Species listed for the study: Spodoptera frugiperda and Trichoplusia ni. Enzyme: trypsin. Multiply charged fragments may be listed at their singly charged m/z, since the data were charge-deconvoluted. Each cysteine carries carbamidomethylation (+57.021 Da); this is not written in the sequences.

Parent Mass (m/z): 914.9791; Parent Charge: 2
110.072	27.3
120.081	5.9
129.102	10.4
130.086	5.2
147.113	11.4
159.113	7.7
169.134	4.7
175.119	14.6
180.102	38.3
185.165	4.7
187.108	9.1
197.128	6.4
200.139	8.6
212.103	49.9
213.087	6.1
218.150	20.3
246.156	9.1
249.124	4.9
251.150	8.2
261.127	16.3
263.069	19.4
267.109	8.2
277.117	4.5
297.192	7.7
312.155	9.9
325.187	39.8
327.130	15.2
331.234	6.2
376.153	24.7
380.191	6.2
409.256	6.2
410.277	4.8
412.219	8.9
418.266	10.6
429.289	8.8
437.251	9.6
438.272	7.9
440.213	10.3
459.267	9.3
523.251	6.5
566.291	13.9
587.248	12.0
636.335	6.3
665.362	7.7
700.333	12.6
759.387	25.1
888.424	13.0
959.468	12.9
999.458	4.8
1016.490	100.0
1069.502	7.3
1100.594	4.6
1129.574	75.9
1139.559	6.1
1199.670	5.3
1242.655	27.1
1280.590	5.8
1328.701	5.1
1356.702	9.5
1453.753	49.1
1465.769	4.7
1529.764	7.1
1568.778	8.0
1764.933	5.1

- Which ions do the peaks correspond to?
  imm. H at 110.072 | y1-H2O at 129.102 | y1-NH3 at 130.086 | y1 at 147.113 | a2 at 159.113 | b2 at 187.108 | y2-H2O at 200.139 | y2 at 218.150 | y3 at 331.234 | a4 at 409.256 | y4 at 418.266 | b4 at 437.251 | b5 at 566.291 | b6 at 665.362 | b9 at 1069.502 | y10-CH4SO at 1100.594 | y11-CH4SO at 1199.670 | b11-H2O at 1280.590 | y12-CH4SO at 1328.701 | y13-CH4SO at 1465.769 | y13 at 1529.764

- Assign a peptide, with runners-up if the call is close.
  1. SVLHEVM[Oxidation]EQQTLSIAK (near certain, 99%)

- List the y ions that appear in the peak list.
  y1, y2, y3, y4 and y13.

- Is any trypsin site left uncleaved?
  No missed sites.